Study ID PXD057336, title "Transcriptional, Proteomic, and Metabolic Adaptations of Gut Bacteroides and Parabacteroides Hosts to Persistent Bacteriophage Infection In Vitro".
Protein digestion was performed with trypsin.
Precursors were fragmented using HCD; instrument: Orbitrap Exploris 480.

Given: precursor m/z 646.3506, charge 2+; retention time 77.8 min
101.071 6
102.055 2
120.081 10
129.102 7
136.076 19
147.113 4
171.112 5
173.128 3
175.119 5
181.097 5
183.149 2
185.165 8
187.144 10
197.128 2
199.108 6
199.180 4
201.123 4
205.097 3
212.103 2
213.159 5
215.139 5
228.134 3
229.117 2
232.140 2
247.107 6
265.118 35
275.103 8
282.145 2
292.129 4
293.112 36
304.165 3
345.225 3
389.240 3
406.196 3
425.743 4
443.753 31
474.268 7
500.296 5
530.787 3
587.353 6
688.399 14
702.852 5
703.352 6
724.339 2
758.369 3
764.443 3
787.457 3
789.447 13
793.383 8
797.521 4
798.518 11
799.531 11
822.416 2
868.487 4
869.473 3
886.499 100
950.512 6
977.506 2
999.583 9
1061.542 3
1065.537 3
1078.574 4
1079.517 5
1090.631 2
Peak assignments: 175.119 y1, 232.140 y2, 345.225 y3, 474.268 y4, 587.353 y5, 688.399 y6, 789.447 y7, 886.499 y8, 443.753 y8++, 999.583 y9, 500.296 y9++, 293.112 b2, 406.196 b3, 868.487 y8-H2O, 869.473 y8-NH3, 275.103 b2-H2O, 102.055 a1, 265.118 a2, 171.112 internal-LG, 181.097 internal-PT-H2O, 187.144 internal-TI-CO, 197.128 internal-TI-H2O, 199.108 internal-PT, 215.139 internal-TI, 136.076 Y immonium
Ranked matches:
- EYLPTTIELGR 99%
Calculated mass: 1290.6820 Da | Mass error: +3.6 ppm | Cleavages seen: 9 of 10 | Observed mass: 1290.687 Da | Order taken from the database: E1-Y2